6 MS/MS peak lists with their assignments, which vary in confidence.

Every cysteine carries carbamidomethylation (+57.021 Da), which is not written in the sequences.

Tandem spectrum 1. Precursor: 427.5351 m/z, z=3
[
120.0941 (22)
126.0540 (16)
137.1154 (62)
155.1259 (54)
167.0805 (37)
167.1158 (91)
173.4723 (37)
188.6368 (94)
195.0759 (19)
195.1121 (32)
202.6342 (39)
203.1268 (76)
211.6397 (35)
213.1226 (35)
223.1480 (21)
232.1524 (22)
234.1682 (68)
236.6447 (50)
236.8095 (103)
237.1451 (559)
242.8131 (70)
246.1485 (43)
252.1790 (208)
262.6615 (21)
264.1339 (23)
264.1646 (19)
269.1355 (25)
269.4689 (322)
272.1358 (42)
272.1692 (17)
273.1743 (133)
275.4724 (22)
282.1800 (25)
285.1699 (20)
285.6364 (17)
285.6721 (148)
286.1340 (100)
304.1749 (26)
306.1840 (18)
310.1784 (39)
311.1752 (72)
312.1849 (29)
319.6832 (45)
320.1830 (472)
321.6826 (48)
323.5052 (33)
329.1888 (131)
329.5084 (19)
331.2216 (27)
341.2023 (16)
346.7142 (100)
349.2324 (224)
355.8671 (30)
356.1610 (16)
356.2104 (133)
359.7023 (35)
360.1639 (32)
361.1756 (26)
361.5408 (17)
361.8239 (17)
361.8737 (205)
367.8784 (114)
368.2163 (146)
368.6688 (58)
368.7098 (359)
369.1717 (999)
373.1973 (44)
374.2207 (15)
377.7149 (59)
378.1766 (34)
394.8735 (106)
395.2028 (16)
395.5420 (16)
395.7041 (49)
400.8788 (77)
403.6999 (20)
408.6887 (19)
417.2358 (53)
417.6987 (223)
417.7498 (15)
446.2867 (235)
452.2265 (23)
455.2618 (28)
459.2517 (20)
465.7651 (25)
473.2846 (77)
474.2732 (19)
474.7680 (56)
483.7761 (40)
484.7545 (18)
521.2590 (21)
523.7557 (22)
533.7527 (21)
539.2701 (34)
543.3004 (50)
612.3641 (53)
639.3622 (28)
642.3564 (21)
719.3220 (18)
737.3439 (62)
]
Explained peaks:
mz,ion
137.12,y1-H2O
155.13,y1
167.12,b2++
195.11,internal PP
202.63,b3++
234.17,y2-H2O
237.15,b4-H3PO4++
252.18,y2
285.67,b5-H3PO4++
286.13,b4++
331.22,y3-H2O
349.23,y3
369.17,b6-H3PO4++
394.87,parent-H3PO4+++
395.20,parent-H3PO4+++ isotope
395.54,parent-H3PO4+++ 2nd isotope
417.70,b7-H3PO4++
446.29,y4
473.28,b4-H3PO4
612.36,y6-H3PO4
737.34,b6-H3PO4
Sequences that fit:
1. R[Label:13C(6)15N(4)]R[Label:13C(6)15N(4)]AS[Phospho]PS[Phospho]PPPK[Label:13C(6)15N(2)] | secure, 99%

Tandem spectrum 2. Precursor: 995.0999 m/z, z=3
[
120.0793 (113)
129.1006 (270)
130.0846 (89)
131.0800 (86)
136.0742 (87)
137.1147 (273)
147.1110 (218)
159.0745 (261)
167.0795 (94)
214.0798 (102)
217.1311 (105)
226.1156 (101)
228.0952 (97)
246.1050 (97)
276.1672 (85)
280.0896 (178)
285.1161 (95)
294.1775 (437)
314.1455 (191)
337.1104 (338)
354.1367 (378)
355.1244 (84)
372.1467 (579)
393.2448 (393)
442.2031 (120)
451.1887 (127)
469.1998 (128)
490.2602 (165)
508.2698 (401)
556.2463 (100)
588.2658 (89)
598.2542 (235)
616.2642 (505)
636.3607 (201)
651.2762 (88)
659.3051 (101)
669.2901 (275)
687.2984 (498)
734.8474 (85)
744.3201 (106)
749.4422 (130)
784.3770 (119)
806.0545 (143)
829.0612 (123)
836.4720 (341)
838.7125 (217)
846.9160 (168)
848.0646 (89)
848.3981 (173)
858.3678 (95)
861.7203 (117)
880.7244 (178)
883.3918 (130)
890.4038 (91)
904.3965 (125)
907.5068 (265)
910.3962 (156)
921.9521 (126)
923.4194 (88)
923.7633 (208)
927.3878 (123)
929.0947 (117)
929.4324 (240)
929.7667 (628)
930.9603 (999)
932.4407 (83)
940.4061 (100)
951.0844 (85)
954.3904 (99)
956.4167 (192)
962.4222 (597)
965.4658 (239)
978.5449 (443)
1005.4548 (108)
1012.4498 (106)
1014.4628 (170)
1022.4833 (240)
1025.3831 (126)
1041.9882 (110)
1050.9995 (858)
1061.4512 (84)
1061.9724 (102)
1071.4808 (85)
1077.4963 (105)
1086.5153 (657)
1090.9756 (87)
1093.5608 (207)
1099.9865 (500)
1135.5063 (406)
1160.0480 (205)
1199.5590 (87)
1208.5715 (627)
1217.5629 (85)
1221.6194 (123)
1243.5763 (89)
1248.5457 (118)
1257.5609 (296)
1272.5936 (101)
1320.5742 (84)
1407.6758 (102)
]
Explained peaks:
mz,ion
120.08,imm(F)
129.10,y1-H2O
130.08,y1-NH3
131.08,a2
147.11,y1
159.07,b2
228.10,b3-H2O
246.11,b3
276.17,y2-H2O
285.12,b4-H2O
294.18,y2
372.15,b5-H3PO4
393.24,y3
469.20,b6-H3PO4
490.26,y4-H2O
508.27,y4
616.26,b7-H3PO4
636.36,y5
687.30,b8-H3PO4
744.32,b9-H3PO4
749.44,y6
836.47,y7
846.92,y15++
858.37,b10-H3PO4
907.51,y8
921.95,y17-H2O++
930.96,y17++
962.42,parent-H3PO4+++
965.47,y18-H3PO4++
978.54,y9
1005.45,y18-H2O++
1014.46,y18++
1022.48,y19-H3PO4++
1051.00,y20-H3PO4++
1071.48,y19++
1086.52,y21-H3PO4++
1090.98,y20-H2O++
1093.56,y10
1099.99,y20++
1135.51,y21++
1160.05,y22-H3PO4++
1208.57,y23-H3PO4++
1221.62,y11
1248.55,y23-H2O++
1257.56,y23++
1320.57,y25-H3PO4++
1407.68,y13
Sequences that fit:
1. TGSGS[Phospho]PFAGNS[Phospho]PAREGEQDAASLKDVFK | probable, 90%
2. TGS[Phospho]GSPFAGNS[Phospho]PAREGEQDAASLKDVFK | outside chance, 5%
Localization is not certain.

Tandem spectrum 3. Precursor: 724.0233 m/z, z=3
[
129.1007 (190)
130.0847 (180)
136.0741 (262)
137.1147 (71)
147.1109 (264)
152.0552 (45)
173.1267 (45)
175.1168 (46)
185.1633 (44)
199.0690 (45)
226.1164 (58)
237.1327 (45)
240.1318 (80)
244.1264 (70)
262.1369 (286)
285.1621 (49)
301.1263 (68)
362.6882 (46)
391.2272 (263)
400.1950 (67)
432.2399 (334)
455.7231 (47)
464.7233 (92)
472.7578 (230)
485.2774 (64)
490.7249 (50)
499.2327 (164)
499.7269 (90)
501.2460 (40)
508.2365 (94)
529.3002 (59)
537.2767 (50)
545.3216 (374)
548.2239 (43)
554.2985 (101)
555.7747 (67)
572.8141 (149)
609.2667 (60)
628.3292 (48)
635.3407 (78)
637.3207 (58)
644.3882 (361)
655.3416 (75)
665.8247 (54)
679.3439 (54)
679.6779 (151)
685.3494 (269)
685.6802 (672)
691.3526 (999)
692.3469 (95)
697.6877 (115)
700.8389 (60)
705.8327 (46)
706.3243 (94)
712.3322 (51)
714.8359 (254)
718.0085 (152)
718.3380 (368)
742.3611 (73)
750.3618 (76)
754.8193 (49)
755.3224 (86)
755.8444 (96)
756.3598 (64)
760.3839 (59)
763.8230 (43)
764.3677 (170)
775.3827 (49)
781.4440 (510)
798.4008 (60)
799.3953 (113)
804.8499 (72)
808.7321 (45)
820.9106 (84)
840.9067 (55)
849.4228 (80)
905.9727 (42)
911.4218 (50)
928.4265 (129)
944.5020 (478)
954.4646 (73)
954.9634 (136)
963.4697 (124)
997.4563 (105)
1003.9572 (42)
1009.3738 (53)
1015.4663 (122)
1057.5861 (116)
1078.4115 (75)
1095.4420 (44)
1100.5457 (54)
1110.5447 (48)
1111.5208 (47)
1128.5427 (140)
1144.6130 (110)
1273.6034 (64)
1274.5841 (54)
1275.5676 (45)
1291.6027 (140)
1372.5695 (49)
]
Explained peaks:
mz,ion
129.10,y1-H2O
130.08,y1-NH3
136.07,imm(Y)
147.11,y1
237.13,internal HV
244.13,y2-H2O
262.14,y2
285.16,b2
301.13,internal YH
391.23,y7++
400.20,b8-H3PO4++
432.24,y4
464.72,b9-H3PO4++
472.76,y8++
485.28,b4
501.25,internal SLYH
508.24,b10-H3PO4++
529.30,y9++
545.32,y5
548.22,b10-H2O++
554.30,b5-H3PO4
572.81,y10++
628.33,y11-H2O++
644.39,y6
655.34,b6-H3PO4
691.35,parent-H3PO4+++
700.84,y13-NH3++
714.84,b13-H3PO4++
718.01,parent-H2O+++
718.34,parent-NH3+++
754.82,b13-H2O++
755.32,b13-NH3++
763.82,b13++
764.37,b14-H3PO4++
781.44,y7
799.40,b8-H3PO4
804.85,b14-NH3++
820.91,b15-H3PO4++
849.42,b16-H3PO4++
905.97,b17-H3PO4++
928.43,b9-H3PO4
944.50,y8
954.96,b17++
963.47,b18-H3PO4++
1003.96,b18-NH3++
1009.37,b9-NH3
1015.47,b10-H3PO4
1057.59,y9
1095.44,b10-H2O
1128.54,b11-H3PO4
1144.61,y10
1291.60,b12-H3PO4
1372.57,b12-NH3
Sequences that fit:
1. QRSLS[Phospho]TSGESLYHVLGLDK | uncertain, 55%
2. QRSLSTS[Phospho]GESLYHVLGLDK | outside chance, 20%
3. QRS[Phospho]LSTSGESLYHVLGLDK | outside chance, 15%
4. QRSLST[Phospho]SGESLYHVLGLDK | outside chance, 10%
Localization is not certain.

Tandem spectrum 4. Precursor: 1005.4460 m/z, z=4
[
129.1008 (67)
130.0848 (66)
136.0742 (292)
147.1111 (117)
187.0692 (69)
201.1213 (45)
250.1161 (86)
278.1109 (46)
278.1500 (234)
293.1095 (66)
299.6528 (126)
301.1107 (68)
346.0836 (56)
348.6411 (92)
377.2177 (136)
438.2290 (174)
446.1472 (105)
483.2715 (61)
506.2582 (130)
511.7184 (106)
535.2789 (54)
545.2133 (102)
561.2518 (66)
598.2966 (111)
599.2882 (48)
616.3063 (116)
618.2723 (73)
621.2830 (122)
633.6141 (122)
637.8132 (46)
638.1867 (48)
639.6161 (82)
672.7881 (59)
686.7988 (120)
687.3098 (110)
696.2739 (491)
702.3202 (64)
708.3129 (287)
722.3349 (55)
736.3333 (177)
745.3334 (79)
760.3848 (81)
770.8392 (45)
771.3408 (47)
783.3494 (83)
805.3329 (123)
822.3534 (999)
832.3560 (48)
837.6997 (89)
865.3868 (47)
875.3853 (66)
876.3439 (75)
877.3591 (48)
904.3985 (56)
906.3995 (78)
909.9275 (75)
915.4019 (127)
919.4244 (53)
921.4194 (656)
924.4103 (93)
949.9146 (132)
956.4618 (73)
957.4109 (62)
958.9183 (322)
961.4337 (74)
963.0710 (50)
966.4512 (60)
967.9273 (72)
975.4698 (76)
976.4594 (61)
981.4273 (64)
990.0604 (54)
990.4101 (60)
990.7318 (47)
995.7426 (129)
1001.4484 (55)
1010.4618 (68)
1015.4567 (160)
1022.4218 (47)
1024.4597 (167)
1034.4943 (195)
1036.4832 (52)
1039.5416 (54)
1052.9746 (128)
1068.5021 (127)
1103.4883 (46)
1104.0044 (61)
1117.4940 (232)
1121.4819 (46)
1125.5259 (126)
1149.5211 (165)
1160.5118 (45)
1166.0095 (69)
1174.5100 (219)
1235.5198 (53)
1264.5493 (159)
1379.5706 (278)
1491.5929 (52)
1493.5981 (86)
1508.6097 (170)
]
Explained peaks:
mz,ion
129.10,y1-H2O
130.08,y1-NH3
136.07,imm(Y)
147.11,y1
187.07,internal GE
201.12,internal SL
250.12,internal NY-CO
278.11,internal NY
278.15,y2
293.11,internal YE
299.65,b5-H3PO4++
301.11,internal GEN
346.08,internal DDD
348.64,b5++
377.22,y3
446.15,internal NSDE
483.27,b4-H3PO4
506.26,y4
511.72,b9++
561.25,b10++
598.30,b5-H3PO4
618.27,b11++
621.28,y5
637.81,b12-H3PO4++
686.80,b12++
687.31,b12++ isotope
696.27,b5
702.32,b20+++
708.31,y6
736.33,b13++
745.33,b21+++
770.84,b14-H2O++
771.34,b14-NH3++
783.35,b22+++
805.33,y7-NH3
822.35,y7
837.70,b23+++
865.39,b16-NH3++
904.40,y8-NH3
915.40,b17-H2O++
921.42,y8
924.41,b17++
957.41,b26+++
958.92,b18-H2O++
967.93,b18++
975.47,b19-H3PO4++
995.74,b27+++
1015.46,b19-H2O++
1022.42,b9
1024.46,b19++
1034.49,y9
1052.97,b20++
1068.50,b21-H3PO4++
1103.49,b10-H2O
1117.49,b21++
1121.48,b10
1125.53,b22-H3PO4++
1149.52,y10
1166.01,b22-NH3++
1174.51,b22++
1235.52,b11
1264.55,y11
1379.57,y12
1491.59,y13-NH3
1508.61,y13
Sequences that fit:
1. RRTS[Phospho]DPSAAVNHVSSTTSLGENYEDDDLVNSDEVMK | uncertain, 60%
2. RRT[Phospho]SDPSAAVNHVSSTTSLGENYEDDDLVNSDEVMK | outside chance, 30%
3. RRTSDPS[Phospho]AAVNHVSSTTSLGENYEDDDLVNSDEVMK | outside chance, 5%
Localization is not certain.

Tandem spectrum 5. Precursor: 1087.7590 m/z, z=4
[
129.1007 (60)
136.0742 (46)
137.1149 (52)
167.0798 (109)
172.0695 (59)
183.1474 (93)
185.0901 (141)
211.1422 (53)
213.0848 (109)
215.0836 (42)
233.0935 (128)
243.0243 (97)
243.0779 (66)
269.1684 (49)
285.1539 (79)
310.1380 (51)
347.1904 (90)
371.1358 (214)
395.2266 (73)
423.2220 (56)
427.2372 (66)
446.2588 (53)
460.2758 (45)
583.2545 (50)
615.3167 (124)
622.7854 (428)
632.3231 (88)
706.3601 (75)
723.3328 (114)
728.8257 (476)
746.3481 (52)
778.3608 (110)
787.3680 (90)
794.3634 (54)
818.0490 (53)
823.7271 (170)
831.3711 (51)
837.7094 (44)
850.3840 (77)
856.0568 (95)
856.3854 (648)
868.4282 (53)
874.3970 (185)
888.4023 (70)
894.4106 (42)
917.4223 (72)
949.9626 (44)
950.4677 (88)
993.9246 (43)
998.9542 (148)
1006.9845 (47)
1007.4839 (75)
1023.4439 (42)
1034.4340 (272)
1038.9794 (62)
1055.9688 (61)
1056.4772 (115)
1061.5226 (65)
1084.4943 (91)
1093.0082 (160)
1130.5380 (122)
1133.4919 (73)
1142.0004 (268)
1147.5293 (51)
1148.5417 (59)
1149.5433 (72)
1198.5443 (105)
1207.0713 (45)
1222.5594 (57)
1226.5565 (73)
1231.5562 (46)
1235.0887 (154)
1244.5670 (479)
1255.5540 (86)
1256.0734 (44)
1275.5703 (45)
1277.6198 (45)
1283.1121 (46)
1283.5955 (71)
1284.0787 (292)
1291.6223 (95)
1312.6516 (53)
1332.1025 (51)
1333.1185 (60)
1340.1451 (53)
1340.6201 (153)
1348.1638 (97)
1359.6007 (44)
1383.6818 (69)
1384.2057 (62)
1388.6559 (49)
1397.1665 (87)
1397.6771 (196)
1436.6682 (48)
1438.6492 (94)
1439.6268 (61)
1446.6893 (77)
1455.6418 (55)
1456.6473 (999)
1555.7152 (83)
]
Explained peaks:
mz,ion
136.07,imm(Y)
137.11,y1-H2O
167.08,internal PS-H2O
172.07,internal NG
183.15,internal PL-CO
185.09,internal PS
211.14,internal PL
213.08,internal PD
269.17,y2
285.15,internal LNG
310.14,internal PDP
395.23,b3
423.22,internal PDPL
427.24,y4
583.25,internal PDPLC
615.32,y6
622.79,y12++
723.33,b21+++
728.83,y14++
746.35,b14++
778.36,y15++
787.37,y8
856.39,b25+++
868.43,b18-H3PO4++
874.40,y9
917.42,b18++
949.96,b19-H3PO4++
950.47,b19-H3PO4++ isotope
998.95,b19++
1006.98,b20-H3PO4++
1007.48,b20-H3PO4++ isotope
1034.43,y10
1055.97,b20++
1056.48,b20++ isotope
1061.52,b11
1084.49,b21++
1093.01,b22-H3PO4++
1130.54,b12-H3PO4
1133.49,b22-NH3++
1142.00,b22++
1147.53,y11
1148.54,y11 isotope
1149.54,b23-H3PO4++
1198.54,b23++
1226.56,y12-H2O
1235.09,b25-H3PO4++
1244.57,y12
1255.55,b24++
1256.07,b24++ isotope
1275.57,b25-NH3++
1284.08,b25++
1291.62,b26-H3PO4++
1332.10,b26-NH3++
1340.62,b26++
1348.16,b27-H3PO4++
1359.60,y13
1388.66,b27-NH3++
1397.17,b27++
1397.68,b27++ isotope
1438.65,y14-H2O
1439.63,y14-NH3
1446.69,b28++
1456.65,y14
1555.72,y15
Sequences that fit:
1. LDR[Label:13C(6)15N(4)]PAGGPSAES[Phospho]PR[Label:13C(6)15N(4)]PSSAYNGDLNGLLVPDPLCSGDSTSANK[Label:13C(6)15N(2)] | uncertain, 55%
2. LDR[Label:13C(6)15N(4)]PAGGPSAESPR[Label:13C(6)15N(4)]PS[Phospho]SAYNGDLNGLLVPDPLCSGDSTSANK[Label:13C(6)15N(2)] | outside chance, 20%
3. LDR[Label:13C(6)15N(4)]PAGGPSAESPR[Label:13C(6)15N(4)]PSS[Phospho]AYNGDLNGLLVPDPLCSGDSTSANK[Label:13C(6)15N(2)] | outside chance, 15%
4. LDR[Label:13C(6)15N(4)]PAGGPS[Phospho]AESPR[Label:13C(6)15N(4)]PSSAYNGDLNGLLVPDPLCSGDSTSANK[Label:13C(6)15N(2)] | outside chance, 5%
Localization is not certain.

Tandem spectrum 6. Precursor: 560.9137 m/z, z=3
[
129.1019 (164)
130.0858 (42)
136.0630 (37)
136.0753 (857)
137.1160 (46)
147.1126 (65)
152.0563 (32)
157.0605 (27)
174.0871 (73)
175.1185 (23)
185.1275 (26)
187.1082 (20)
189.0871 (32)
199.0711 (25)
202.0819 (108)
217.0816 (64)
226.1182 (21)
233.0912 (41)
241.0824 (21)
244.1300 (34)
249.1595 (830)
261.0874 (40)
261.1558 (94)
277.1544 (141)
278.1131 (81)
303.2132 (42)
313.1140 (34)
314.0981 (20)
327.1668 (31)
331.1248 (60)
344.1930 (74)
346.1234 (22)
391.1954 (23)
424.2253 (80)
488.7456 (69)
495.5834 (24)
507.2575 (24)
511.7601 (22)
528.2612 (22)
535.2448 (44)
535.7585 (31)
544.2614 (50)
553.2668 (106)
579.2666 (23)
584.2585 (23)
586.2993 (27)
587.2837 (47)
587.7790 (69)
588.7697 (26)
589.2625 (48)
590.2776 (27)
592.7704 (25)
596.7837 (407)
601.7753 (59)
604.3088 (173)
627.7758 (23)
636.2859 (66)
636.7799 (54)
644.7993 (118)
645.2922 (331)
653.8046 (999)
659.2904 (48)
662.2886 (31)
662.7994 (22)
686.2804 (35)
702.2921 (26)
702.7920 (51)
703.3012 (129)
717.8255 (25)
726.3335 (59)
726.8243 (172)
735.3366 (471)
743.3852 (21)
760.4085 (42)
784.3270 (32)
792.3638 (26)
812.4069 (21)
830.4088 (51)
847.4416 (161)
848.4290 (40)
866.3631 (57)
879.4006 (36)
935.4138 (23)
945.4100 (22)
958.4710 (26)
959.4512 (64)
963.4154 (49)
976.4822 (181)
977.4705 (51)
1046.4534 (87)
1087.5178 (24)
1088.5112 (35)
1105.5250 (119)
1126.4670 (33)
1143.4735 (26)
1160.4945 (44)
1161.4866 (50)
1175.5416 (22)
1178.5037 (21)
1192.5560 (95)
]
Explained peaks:
mz,ion
129.10,y1-H2O
130.09,y1-NH3
136.08,imm(Y)
147.11,y1
174.09,internal NS-CO
189.09,internal SE-CO
199.07,internal SE-H2O
202.08,internal NS
217.08,internal SE
244.13,y2-NH3
249.16,a2
261.16,y2
277.15,b2
278.11,internal YN
313.11,internal NSE-H2O
331.12,internal NSE
344.19,y3-H3PO4
346.12,internal SEE
391.20,b3
424.23,y7-H3PO4++
488.75,y8-H3PO4++
507.26,y4-H3PO4
528.26,parent-H3PO4+++
553.27,y9-H3PO4++
589.26,b5-H2O
596.78,y10-H3PO4++
604.31,y5-H3PO4
653.80,y11-H3PO4++
702.29,y5
702.79,y11++
735.34,y12-H3PO4++
760.41,y6-H3PO4
784.33,y12++
847.44,y7-H3PO4
945.41,y7
976.48,y8-H3PO4
977.47,y8-H3PO4 isotope
1105.53,y9-H3PO4
1192.56,y10-H3PO4
Sequences that fit:
1. LYNSEESRPYT[Phospho]NK | secure, 99%

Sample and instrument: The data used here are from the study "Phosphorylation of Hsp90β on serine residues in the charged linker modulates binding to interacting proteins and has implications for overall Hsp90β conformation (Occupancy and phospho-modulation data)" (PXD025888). The sample analysed here came from Homo sapiens. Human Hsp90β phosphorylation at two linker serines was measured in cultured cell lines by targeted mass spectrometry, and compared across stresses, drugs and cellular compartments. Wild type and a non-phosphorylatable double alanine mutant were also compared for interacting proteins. Acquisition was done on Orbitrap Fusion.